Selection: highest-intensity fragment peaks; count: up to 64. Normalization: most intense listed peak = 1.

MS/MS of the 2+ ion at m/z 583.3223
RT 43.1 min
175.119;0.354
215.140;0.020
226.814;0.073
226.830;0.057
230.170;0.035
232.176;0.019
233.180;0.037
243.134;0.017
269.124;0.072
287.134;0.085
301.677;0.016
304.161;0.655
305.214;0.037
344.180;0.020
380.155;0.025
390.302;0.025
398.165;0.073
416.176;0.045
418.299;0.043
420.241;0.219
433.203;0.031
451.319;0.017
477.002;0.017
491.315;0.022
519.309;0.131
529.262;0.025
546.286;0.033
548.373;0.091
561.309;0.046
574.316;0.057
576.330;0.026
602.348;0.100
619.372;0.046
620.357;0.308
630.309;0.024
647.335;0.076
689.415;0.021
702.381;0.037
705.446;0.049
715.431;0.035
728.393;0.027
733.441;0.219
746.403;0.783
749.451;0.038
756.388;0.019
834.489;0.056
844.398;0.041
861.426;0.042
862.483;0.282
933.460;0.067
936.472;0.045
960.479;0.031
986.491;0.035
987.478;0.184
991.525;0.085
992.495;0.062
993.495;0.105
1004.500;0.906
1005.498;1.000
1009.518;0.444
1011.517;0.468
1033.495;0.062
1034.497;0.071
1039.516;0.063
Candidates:
- [+304.2071]-DVTLEER - 99%
Mods: a TMTpro tag on the N-terminus
Chemical formula: C43[13C]7H85N11[15N]2O18
Monoisotopic mass: 1164.6311 Da
Bond coverage: 6 of 6
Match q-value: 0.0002
Precursor neutral mass: 1164.630 Da
Residues the ladder does not order: none
Peak labels:
175.119;0.354 "y1"
215.140;0.020 "int TL"
226.814;0.073 "none"
226.830;0.057 "none"
230.170;0.035 "none"
232.176;0.019 "none"
233.180;0.037 "none"
243.134;0.017 "int LE"
269.124;0.072 "none"
287.134;0.085 "y2-NH3"
301.677;0.016 "none"
304.161;0.655 "y2"
305.214;0.037 "whole tag"
344.180;0.020 "int TLE"
380.155;0.025 "none"
390.302;0.025 "none"
398.165;0.073 "none"
416.176;0.045 "y3-NH3"
418.299;0.043 "none"
420.241;0.219 "b1"
433.203;0.031 "y3"
451.319;0.017 "none"
477.002;0.017 "none"
491.315;0.022 "a2"
519.309;0.131 "b2"
529.262;0.025 "y4-NH3"
546.286;0.033 "y4"
548.373;0.091 "none"
561.309;0.046 "none"
574.316;0.057 "precursor-H2O^2"
576.330;0.026 "none"
602.348;0.100 "b3-H2O"
619.372;0.046 "none"
620.357;0.308 "b3"
630.309;0.024 "y5-NH3"
647.335;0.076 "y5"
689.415;0.021 "none"
702.381;0.037 "none"
705.446;0.049 "a4"
715.431;0.035 "b4-H2O"
728.393;0.027 "y6-H2O"
733.441;0.219 "b4"
746.403;0.783 "y6"
749.451;0.038 "none"
756.388;0.019 "none"
834.489;0.056 "a5"
844.398;0.041 "none"
861.426;0.042 "none"
862.483;0.282 "b5"
933.460;0.067 "none"
936.472;0.045 "none"
960.479;0.031 "none"
986.491;0.035 "none"
987.478;0.184 "none"
991.525;0.085 "b6"
992.495;0.062 "none"
993.495;0.105 "none"
1004.500;0.906 "none"
1005.498;1.000 "none"
1009.518;0.444 "none"
1011.517;0.468 "none"
1033.495;0.062 "none"
1034.497;0.071 "none"
1039.516;0.063 "none"

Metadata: Species: Bdellovibrio bacteriovorus HD100. Sample conditions: strain: HD100 and K-12 MG1655; material: cell pellet; genotype: wild type; medium: Ca/HEPES buffer. The enzyme used for digestion was trypsin. Acquisition was done on Orbitrap Fusion Lumos.